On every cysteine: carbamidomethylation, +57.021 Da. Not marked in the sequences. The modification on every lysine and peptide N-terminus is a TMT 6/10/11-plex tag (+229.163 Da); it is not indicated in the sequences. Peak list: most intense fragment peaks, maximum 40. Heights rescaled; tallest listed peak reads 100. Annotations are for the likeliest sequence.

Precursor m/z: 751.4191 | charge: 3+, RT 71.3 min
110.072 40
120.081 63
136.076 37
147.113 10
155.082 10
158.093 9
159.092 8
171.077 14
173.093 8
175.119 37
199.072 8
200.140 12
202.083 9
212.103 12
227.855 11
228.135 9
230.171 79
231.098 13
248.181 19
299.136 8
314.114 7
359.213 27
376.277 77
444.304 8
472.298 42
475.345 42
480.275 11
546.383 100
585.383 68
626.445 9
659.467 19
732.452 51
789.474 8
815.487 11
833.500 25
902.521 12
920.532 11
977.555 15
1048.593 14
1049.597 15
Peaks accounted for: y1 +K at 376.28; y2 +V at 475.35; y3 +A at 546.38; y4 +I at 659.47; b1 +E at 359.21; b2 +I at 472.30; b3 +I at 585.38; b4 +F at 732.45; b5 +T at 833.50; b6 +S at 920.53; b7 +G at 977.56; b8 +A at 1048.59; b5-18 at 815.49; b6-18 at 902.52; a2 at 444.30; int. AT-18 at 155.08; int. AT at 173.09; int. NI-28 at 200.14; int. SN at 202.08; int. NI at 228.14; int. TE at 231.10; immonium F at 120.08; whole tag at 230.17; b8 iso1 at 1049.60
Proposed sequence: EIIFTSGATESNNIAVK
Assignment confidence: very high, 99%
Lower-ranked matches: none in contention
PTMs: only the fixed ones; Precursor mass error: -4.9 ppm; Matched intensity: 75%; Backbone bonds with an ion: 12 of 16; Protein: Cysteine desulfurase, mitochondrial (Nfs1, Q9VKD3); Position in protein: 125-141

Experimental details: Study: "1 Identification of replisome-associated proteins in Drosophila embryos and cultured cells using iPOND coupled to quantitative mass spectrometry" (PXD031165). Sampled organism(s): Drosophila melanogaster. iPOND (isolation of proteins on nascent DNA) coupled to TMT quantitative proteomics was used to identify replication fork-associated proteins in post-MZT Drosophila embryos and cultured S2 cells. EdU pulse-labelled samples were compared with thymidine chase controls across biological replicates multiplexed in one TMT experiment per system. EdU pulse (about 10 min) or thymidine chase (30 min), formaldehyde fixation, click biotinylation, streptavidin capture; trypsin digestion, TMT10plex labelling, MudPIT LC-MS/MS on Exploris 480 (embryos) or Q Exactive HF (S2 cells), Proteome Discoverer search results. Sample details: extract: iPOND streptavidin pull-down of EdU-labelled nascent chromatin; multiplexed conditions: EdU pulse and thymidine chase replicates. Proteins were digested with trypsin. Fragmentation mode: HCD.